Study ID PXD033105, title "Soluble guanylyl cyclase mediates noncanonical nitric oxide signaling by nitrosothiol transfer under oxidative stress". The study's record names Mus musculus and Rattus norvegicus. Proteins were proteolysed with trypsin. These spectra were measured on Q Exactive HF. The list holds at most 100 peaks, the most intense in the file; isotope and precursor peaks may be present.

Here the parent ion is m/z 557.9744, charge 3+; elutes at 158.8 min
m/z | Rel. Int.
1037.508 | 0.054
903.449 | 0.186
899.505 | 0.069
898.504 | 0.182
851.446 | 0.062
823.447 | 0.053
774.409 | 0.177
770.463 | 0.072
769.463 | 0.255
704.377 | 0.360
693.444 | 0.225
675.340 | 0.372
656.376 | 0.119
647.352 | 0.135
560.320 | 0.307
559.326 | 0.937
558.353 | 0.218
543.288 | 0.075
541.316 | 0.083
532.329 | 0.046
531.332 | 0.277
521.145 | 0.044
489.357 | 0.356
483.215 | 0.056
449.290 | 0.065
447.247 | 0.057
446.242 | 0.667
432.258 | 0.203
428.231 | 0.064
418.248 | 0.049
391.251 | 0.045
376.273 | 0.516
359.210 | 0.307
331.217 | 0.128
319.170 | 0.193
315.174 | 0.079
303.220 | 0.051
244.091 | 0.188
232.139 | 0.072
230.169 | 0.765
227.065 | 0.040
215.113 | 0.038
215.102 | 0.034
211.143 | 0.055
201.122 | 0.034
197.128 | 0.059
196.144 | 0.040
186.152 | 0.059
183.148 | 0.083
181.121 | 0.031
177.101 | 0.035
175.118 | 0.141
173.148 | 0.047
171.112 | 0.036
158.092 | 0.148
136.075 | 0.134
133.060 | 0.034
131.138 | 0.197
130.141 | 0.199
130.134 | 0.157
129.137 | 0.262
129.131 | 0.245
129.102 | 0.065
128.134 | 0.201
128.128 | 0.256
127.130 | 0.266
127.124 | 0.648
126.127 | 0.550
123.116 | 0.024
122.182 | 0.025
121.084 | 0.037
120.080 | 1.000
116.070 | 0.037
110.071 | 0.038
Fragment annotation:
175.118 → y_1 +R
232.139 → y_2 +G
319.170 → y_3 +S
432.258 → y_4 +L
675.340 → y_6 +DQ
774.409 → y_7 +V
903.449 → y_8 +E
359.210 → b_1 +[TMT6plex]-E
446.242 → b_2 +S
656.376 → b_4 +LP
769.463 → b_5 +I
898.504 → b_6 +E
158.092 → y_1-17
215.113 → y_2-17
543.288 → y_5-17
428.231 → b_2-18
541.316 → b_3-18
331.217 → a_1
418.248 → a_2
531.332 → a_3
183.148 → internal-LP-28
201.122 → internal-SL
211.143 → internal-LP
215.102 → internal-VD
244.091 → internal-DQ
230.169 → intact tag
126.127 → tag reporter
127.124 → tag reporter
127.130 → tag reporter
128.128 → tag reporter
128.134 → tag reporter
129.131 → tag reporter
129.137 → tag reporter
130.134 → tag reporter
130.141 → tag reporter
131.138 → tag reporter
447.247 → b_2 13C
770.463 → b_5 13C
899.505 → b_6 13C
Potential peptides:
- [TMT6plex]-ESLPIEVDQLSGR - 99%
Modified residues: a TMT 6/10/11-plex tag on the N-terminus; Monoisotopic mass: 1670.9042 Da; Precursor error: -1.7 ppm; Share of listed intensity explained: 60%; Protein: Oxidation resistance protein 1 (Oxr1, Q4V8B0); Location: 277-289; Taxon: Rattus norvegicus; Precursor neutral mass: 1670.901 Da; Order taken from the database: L3-P4, D8-Q9